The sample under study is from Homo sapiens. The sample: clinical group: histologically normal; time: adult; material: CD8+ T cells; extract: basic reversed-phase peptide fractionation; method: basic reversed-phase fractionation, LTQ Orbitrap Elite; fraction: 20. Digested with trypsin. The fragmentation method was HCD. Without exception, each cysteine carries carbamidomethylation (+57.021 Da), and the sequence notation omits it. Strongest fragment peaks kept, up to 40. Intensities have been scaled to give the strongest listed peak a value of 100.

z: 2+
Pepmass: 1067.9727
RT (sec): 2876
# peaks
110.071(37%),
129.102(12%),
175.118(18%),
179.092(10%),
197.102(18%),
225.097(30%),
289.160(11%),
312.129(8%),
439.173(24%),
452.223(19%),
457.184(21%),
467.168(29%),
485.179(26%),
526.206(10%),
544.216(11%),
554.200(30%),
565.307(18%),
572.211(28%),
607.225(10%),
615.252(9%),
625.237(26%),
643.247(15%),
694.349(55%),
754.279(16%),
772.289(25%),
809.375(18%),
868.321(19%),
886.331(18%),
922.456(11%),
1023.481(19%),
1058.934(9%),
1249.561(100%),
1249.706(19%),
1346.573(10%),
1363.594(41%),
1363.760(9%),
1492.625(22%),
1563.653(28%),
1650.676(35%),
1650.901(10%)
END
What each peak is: 175.118 = y1 | 289.160 = y2 | 452.223 = y3 | 565.307 = y4 | 694.349 = y5 | 809.375 = y6 | 922.456 = y7 | 485.179 = b4 | 572.211 = b5 | 643.247 = b6 | 772.289 = b7 | 886.331 = b8 | 467.168 = b4-18 | 554.200 = b5-18 | 625.237 = b6-18 | 754.279 = b7-18 | 868.321 = b8-18 | 457.184 = a4 | 544.216 = a5 | 615.252 = a6 | 197.102 = internal-SH-28 | 225.097 = internal-SH | 312.129 = internal-SHS | 110.071 = imm(H)
Call: EMSHSAENPETLDEIYNR [confident]
Modified residues: none
Formula: C88H135N25O35S
Theoretical neutral mass: 2133.9273 Da
Error: +1.7 ppm
Cleavages seen: 12 of 17
Species: Homo sapiens
Residues the ladder does not order: E1-H4, P9-T11